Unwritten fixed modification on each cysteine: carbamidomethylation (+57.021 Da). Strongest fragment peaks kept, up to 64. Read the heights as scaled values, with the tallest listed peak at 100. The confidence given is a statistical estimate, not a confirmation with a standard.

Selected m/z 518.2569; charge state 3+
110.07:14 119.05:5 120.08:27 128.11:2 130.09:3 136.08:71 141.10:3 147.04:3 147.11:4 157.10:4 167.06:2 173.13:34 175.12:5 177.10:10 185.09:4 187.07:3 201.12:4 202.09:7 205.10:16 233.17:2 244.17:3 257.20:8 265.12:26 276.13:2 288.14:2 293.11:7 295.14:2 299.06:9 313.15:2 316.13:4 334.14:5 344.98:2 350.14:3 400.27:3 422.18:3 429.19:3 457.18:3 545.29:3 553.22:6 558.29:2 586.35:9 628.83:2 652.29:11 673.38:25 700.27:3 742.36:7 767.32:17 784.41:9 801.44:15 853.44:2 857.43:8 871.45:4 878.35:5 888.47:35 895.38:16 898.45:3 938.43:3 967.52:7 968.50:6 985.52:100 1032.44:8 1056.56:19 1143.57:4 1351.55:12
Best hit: YEGFAPSQSWRPK (prob. 99%)
Mass error: +1.2 ppm
Intensity explained: 67%
Cleavages seen: 11 of 12
Stretches of unproven order: Y1-E2
Fragment ions:
110.07 14 ?
119.05 5 ?
120.08 27 imm(F)
128.11 2 ?
130.09 3 y1-NH3
136.08 71 imm(Y)
141.10 3 ?
147.04 3 ?
147.11 4 y1
157.10 4 internal-PS-CO
167.06 2 ?
173.13 34 ?
175.12 5 ?
177.10 10 internal-GF-CO
185.09 4 internal-PS
187.07 3 internal-EG
201.12 4 ?
202.09 7 ?
205.10 16 internal-GF
233.17 2 ?
244.17 3 y2
257.20 8 ?
265.12 26 a2
276.13 2 internal-GFA
288.14 2 ?
293.11 7 b2
295.14 2 internal-PSQ-H2O
299.06 9 ?
313.15 2 internal-PSQ
316.13 4 internal-EGF-H2O
334.14 5 internal-EGF
344.98 2 ?
350.14 3 b3
400.27 3 y3
422.18 3 ?
429.19 3 ?
457.18 3 ?
545.29 3 ?
553.22 6 ?
558.29 2 ?
586.35 9 y4
628.83 2 ?
652.29 11 ?
673.38 25 y5
700.27 3 ?
742.36 7 internal-PSQSWR
767.32 17 ?
784.41 9 y6-NH3
801.44 15 y6
853.44 2 ?
857.43 8 ?
871.45 4 y7-NH3
878.35 5 ?
888.47 35 y7
895.38 16 ?
898.45 3 ?
938.43 3 ?
967.52 7 y8-H2O
968.50 6 y8-NH3
985.52 100 y8
1032.44 8 ?
1056.56 19 y9
1143.57 4 ?
1351.55 12 ?

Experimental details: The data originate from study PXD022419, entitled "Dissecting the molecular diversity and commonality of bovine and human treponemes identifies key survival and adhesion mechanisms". Experimental condition: organism: Treponema phagedenis; material: cell pellet. Enzyme: trypsin. Source instrument: Q Exactive.